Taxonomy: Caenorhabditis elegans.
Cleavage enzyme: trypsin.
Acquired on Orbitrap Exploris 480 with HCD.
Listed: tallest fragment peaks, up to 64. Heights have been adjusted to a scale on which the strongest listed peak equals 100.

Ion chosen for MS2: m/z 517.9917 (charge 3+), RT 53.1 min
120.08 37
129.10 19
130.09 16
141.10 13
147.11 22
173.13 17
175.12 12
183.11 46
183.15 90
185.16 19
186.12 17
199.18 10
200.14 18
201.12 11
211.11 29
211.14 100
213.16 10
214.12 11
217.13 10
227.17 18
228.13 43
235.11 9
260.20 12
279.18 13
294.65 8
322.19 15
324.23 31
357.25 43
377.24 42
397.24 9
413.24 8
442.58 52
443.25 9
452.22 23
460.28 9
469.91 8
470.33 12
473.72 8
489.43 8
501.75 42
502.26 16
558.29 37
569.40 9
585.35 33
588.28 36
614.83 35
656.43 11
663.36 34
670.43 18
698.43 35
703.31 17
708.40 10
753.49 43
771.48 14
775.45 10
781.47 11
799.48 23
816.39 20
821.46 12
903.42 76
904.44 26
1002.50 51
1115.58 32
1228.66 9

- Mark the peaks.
  y1 147.11
y2 260.20
y3 357.25
y4 470.33
y5 569.40
y6 656.43
y7 753.49
y7^2+ 377.24
b5 585.35
b6 698.43
b7 799.48
y1-H2O 129.10
y1-NH3 130.09
b7-H2O 781.47
a6 670.43
a7 771.48
LPL internal 324.23
PSVL internal 397.24
imm F 120.08

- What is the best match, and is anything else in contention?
  #1 ALRPFLTPSVLPLK - 0.99